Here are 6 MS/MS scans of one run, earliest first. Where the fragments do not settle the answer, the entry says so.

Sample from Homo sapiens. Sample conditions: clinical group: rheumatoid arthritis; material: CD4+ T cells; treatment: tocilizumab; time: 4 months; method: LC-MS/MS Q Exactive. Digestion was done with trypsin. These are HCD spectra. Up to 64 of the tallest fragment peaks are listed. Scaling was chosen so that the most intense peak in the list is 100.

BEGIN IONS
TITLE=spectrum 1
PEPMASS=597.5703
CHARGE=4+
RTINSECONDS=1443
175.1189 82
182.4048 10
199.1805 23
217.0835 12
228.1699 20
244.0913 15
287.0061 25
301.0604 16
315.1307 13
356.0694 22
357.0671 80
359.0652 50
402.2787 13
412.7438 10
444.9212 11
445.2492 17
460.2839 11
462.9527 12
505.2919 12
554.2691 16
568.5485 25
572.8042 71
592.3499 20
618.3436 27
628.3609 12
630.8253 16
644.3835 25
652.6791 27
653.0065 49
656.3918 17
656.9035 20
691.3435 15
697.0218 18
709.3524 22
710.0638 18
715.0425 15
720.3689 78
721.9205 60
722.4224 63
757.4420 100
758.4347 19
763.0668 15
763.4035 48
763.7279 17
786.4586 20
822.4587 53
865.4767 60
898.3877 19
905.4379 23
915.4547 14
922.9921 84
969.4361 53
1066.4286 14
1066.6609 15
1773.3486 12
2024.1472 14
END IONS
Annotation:
ion	m/z
y1	175.1189
b2	228.1699
internal ADQ	315.1307
y3	402.2787
y14+++	505.2919
y11++	592.3499
y6	644.3835
y12++	656.3918
y20+++	720.3689
y13++	721.9205
y13++ iso1	722.4224
y14++	757.4420
y21+++	763.0668
y21+++ iso1	763.4035
y8	786.4586
y16++	865.4767
y17++	922.9921
Candidate sequences:
  VKADQDSEAMKRLQAAGNAVKR picked at isotope +1 [good]

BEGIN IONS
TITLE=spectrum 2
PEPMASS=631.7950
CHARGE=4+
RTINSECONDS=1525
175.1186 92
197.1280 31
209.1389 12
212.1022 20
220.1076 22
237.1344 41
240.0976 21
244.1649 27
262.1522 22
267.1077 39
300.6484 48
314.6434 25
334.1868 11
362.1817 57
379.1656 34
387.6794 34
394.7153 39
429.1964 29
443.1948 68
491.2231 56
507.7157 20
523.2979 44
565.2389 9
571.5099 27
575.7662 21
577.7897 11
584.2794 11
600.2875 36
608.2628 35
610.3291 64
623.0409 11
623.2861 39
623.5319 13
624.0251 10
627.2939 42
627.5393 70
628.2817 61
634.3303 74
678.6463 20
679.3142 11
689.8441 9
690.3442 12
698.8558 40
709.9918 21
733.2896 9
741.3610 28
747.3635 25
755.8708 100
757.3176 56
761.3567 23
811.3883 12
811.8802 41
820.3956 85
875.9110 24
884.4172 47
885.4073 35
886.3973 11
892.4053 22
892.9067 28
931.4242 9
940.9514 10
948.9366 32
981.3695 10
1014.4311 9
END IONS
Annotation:
ion	m/z
y1	175.1186
a2	197.1280
y4++	262.1522
internal HE	267.1077
b5++	314.6434
a3	334.1868
b3	362.1817
b6++	379.1656
b7++	443.1948
b4	491.2231
b8++	507.7157
y4	523.2979
y18++++	575.7662
y9++	577.7897
a5	600.2875
y5	610.3291
parent-H2O++++	627.2939
parent-NH3++++	627.5393
b5	628.2817
y10++	634.3303
y16+++	678.6463
y11-H2O++	689.8441
y11-NH3++	690.3442
y11++	698.8558
y6	741.3610
y12-NH3++	747.3635
y12++	755.8708
b6	757.3176
y13-H2O++	811.3883
y13-NH3++	811.8802
y13++	820.3956
y14-NH3++	875.9110
y14++	884.4172
b14++	892.4053
b14++ iso1	892.9067
y15++	948.9366
b8	1014.4311
Candidate sequences:
  (pyro)-QIHEHEQENELREQMSGYKR [firm]
Precursor mass error: -2.1 ppm

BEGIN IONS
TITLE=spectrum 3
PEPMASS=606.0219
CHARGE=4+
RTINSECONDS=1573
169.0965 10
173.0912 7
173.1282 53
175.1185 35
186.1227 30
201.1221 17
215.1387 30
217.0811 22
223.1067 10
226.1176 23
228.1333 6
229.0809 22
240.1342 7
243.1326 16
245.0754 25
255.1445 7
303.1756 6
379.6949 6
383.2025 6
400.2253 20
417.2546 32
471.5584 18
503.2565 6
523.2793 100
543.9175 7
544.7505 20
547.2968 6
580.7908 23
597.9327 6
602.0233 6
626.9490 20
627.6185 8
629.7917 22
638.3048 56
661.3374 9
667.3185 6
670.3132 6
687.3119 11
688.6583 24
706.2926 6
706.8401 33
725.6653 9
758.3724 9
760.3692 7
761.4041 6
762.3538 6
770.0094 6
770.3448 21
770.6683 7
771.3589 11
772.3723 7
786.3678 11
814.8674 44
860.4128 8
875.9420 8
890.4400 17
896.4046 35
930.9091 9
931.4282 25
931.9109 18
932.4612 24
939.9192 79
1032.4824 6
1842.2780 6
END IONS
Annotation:
ion	m/z
y1	175.1185
internal GK	186.1227
internal SE	217.0811
internal PQ	226.1176
b2	229.0809
internal DE	245.0754
y2	303.1756
y3-NH3	383.2025
y3	400.2253
y11+++	471.5584
y8++	523.2793
y4	547.2968
y9++	580.7908
y14+++	597.9327
y15+++	626.9490
y10-NH3++	629.7917
y10++	638.3048
y5	661.3374
y17+++	688.6583
y11++	706.8401
y12-H2O++	762.3538
y19+++	770.0094
y12++	771.3589
y13++	814.8674
y14++	896.4046
y15-H2O++	930.9091
y15++	939.9192
y17++	1032.4824
Candidate sequences:
  (ac)-ADEGKSYSEHDDERVNFPQR [firm]
Precursor mass error: -1.8 ppm

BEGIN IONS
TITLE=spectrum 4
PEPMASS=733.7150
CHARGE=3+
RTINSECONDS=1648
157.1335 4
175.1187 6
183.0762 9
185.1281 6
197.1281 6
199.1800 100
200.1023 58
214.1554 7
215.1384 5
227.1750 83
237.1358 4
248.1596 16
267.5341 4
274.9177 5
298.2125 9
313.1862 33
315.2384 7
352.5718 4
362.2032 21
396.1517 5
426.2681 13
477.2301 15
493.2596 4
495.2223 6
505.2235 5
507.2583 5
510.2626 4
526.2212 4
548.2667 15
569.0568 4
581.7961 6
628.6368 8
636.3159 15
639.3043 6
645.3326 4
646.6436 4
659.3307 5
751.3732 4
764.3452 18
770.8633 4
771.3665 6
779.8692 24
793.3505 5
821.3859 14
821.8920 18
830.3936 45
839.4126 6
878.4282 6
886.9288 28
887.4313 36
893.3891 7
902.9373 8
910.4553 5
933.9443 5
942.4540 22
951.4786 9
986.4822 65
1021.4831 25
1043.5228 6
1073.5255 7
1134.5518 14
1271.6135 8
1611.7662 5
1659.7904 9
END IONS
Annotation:
ion	m/z
internal LA-CO	157.1335
internal LA	185.1281
internal IT-H2O	197.1281
a2	199.1800
internal AQ	200.1023
internal IT	215.1384
b2	227.1750
y2	248.1596
b3	298.2125
internal LAQ	313.1862
y3	362.2032
b4	426.2681
y4	477.2301
y5	548.2667
y11++	636.3159
y7	764.3452
y14-H2O++	770.8633
y14-NH3++	771.3665
y14++	779.8692
y15-H2O++	821.3859
y15-NH3++	821.8920
y15++	830.3936
y16-NH3++	878.4282
y16++	886.9288
y16++ iso1	887.4313
y8	893.3891
b17-NH3++	910.4553
y17-NH3++	942.4540
y18++	986.4822
y9	1021.4831
y10	1134.5518
y11	1271.6135
y15	1659.7904
Candidate sequences:
  ILAQITGTEHLKESEADNTK picked at isotope +1 [good]

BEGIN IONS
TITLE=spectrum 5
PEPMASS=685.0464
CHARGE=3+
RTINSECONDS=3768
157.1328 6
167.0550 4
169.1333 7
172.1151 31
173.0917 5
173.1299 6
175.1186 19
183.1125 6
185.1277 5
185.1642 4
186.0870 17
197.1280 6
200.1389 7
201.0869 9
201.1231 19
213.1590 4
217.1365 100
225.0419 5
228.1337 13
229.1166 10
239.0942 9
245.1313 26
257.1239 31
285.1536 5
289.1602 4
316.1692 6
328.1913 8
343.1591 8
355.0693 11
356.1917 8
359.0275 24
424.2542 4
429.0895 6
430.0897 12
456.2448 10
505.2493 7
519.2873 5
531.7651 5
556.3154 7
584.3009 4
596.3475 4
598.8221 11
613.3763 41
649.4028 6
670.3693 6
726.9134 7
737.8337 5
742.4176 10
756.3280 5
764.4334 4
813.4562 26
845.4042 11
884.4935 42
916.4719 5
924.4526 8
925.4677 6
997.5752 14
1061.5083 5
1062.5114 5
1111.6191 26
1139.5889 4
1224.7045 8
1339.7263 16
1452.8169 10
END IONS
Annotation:
ion	m/z
internal IA-CO	157.1328
internal AE-CO	173.0917
y1	175.1186
internal IA	185.1277
internal VL-CO	185.1642
internal GQ	186.0870
internal QV-CO	200.1389
internal AE	201.0869
internal LD-CO	201.1231
internal VL	213.1590
a2	217.1365
internal QV	228.1337
internal LD	229.1166
b2	245.1313
internal AGQ	257.1239
internal GQV	285.1536
y2	289.1602
b3	316.1692
internal DIN	343.1591
internal AGQV	356.1917
internal QVLD	456.2448
y10++	556.3154
y5-NH3	596.3475
y5	613.3763
y12++	670.3693
y13++	726.9134
y6	742.4176
y7	813.4562
y8	884.4935
y9	997.5752
y10	1111.6191
y11	1224.7045
y12	1339.7263
y13	1452.8169
Candidate sequences:
  MIAGQVLDINLAAEPKVNR picked at isotope +1 [good]

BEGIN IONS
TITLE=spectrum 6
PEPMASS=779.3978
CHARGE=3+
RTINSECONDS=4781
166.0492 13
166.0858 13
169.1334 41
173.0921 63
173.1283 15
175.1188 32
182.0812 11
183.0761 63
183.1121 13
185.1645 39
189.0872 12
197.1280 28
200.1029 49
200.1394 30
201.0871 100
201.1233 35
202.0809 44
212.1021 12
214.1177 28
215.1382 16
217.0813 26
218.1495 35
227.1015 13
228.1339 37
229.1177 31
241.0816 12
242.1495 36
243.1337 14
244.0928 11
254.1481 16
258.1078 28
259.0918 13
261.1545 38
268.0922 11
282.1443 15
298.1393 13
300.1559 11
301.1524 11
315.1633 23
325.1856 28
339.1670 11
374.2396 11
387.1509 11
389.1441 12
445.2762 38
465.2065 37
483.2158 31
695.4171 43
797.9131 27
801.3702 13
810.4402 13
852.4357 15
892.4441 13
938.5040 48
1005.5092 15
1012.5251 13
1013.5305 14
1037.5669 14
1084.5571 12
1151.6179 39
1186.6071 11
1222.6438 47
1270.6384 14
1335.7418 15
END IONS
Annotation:
ion	m/z
a2	173.0921
b2-H2O	183.0761
y2-H2O	200.1394
b2	201.0871
y2-NH3	201.1233
y2	218.1495
b3-H2O	282.1443
b3	300.1559
internal VNS	301.1524
internal NSL	315.1633
internal QEE	387.1509
y4	445.2762
b5-H2O	483.2158
y6	695.4171
y7	810.4402
y15-H2O++	852.4357
y8	938.5040
y9	1037.5669
y10	1151.6179
y11	1222.6438
y12	1335.7418
Candidate sequences:
  EAVNSLQEELANVQDHLNLAK picked at isotope +1 [fair]
  EAVNSLQ(deam)EELANVQDHLNLAK [speculative]
Either deamidation, or the instrument picked a heavier isotope.